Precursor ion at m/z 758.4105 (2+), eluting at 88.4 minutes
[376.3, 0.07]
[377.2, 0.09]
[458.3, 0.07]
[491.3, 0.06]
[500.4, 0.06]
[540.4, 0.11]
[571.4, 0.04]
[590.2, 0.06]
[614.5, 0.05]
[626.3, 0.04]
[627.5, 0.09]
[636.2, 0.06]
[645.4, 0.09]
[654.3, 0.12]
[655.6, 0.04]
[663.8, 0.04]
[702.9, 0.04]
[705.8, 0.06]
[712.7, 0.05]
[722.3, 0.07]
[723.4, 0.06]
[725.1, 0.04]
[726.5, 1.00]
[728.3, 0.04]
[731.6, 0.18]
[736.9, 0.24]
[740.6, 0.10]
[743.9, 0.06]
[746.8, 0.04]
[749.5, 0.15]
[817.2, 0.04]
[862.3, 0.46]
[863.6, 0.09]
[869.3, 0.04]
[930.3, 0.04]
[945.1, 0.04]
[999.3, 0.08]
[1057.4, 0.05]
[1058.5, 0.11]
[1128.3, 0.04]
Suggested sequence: (+42.01)-M(+15.99)VVEHPEFLK(+229.16) (99%)
PTMs: acetylation on the N-terminus, oxidation on M1 and a TMT 6/10/11-plex tag on K10
Molecular formula: C67[13C]4H111N14[15N]O19S
Share of listed intensity explained: 20%
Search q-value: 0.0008
Measured neutral mass: 1514.806 Da
Interpreted peaks:
- y5, 862.3
- parent-H2O^2, 749.5
- b5, 654.3
- y6^2, 500.4
- y9^2, 663.8
- y7, 1128.3

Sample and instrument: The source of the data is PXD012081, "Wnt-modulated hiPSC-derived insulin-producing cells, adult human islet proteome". Material from Homo sapiens was analysed. Sample details: run type: fraction series; material: hiPSC-derived pancreatic endocrine cells and adult pancreatic islets (mixed in TMT pool); extract: basic pH reversed-phase peptide fraction. The protein sample was treated with trypsin for digestion. MS2 spectra: CID, acquired on Orbitrap Fusion. Fragment masses are of low resolution, good to about 0.5 m/z.